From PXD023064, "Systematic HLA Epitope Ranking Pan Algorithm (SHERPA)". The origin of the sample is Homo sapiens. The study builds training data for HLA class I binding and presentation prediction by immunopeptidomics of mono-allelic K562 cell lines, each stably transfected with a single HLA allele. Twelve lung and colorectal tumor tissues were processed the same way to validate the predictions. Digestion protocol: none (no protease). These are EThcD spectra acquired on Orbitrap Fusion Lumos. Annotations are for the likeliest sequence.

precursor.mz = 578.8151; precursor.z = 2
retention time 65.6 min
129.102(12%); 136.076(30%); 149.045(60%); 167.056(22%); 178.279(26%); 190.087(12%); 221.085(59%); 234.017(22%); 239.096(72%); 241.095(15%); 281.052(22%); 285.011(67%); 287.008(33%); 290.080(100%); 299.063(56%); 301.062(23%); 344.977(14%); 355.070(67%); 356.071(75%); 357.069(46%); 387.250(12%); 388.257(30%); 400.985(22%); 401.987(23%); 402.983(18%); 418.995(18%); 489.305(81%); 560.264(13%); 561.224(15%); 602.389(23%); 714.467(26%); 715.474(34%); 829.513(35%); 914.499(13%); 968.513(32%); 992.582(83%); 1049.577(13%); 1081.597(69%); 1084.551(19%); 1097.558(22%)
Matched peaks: y7 (914.499), c3 +ELK (388.257), c4 +T (489.305), c5 +L (602.389), c6 +I (715.474), c7 +N (829.513), c8 +Y (992.582), c3-H (387.250), c6-H (714.467), imm(Y) (136.076)
Ranked matches:
  ELKTLINYY [99%]
Modifications: none
Chemical formula: C55H85N11O16
Calculated monoisotopic mass: 1155.6176 Da
Matched intensity: 26%
From protein: Tetratricopeptide repeat protein 21B (TTC21B, Q7Z4L5)
Protein positions: 5-13
Neutral mass: 1155.616 Da
Order not shown by the fragments: E1-L2